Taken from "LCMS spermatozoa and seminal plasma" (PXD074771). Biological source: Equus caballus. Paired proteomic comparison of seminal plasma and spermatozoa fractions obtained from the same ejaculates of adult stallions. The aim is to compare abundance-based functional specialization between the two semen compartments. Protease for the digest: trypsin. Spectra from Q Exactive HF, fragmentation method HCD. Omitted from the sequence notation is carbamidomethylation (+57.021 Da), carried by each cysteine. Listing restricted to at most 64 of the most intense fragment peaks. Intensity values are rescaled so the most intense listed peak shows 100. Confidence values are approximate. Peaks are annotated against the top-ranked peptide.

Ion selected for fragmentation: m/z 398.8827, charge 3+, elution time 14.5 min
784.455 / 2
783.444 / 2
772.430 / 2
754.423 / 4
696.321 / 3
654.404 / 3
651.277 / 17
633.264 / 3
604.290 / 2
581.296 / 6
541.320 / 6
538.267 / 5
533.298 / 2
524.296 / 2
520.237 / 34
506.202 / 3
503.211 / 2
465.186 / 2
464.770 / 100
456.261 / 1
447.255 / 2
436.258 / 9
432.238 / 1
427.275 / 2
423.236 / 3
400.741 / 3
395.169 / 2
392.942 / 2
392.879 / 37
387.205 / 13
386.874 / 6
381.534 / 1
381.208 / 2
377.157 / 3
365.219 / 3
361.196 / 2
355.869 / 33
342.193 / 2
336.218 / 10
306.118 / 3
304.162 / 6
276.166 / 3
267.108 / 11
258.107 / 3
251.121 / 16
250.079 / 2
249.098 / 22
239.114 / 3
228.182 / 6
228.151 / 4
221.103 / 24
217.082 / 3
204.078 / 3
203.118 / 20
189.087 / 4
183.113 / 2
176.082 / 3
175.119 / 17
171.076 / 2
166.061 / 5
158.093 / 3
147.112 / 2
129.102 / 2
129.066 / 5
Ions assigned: y1 +R (175.12); y5²⁺ (336.22); y6²⁺ +E (400.74); y7²⁺ +A (436.26); y8²⁺ +G (464.77); y9²⁺ +H (533.30); y9³⁺ (355.87); b2 +EH (267.11); b4 +GA (395.17); y1-NH3 (158.09); y3-NH3 (427.28); y4-NH3 (541.32); y5-NH3 (654.40); y6-NH3 (783.44); y8-NH3²⁺ (456.26); y9-H2O²⁺ (524.30); b2-H2O (249.10); b3-H2O (306.12); b4-H2O (377.16); b5-H2O (506.20); a2 (239.11); precursor-H2O³⁺ (392.88); int. GA (129.07); int. GAE (258.11)
First choice: EHGAELNLRR (confidence 99%)
Modifications: none
Monoisotopic mass: 1193.6265 Da
Precursor error: -0.2 ppm
Cleavages seen: 6 of 9
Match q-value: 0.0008
Measured neutral mass: 1193.626 Da
Order taken from the database: L6-R9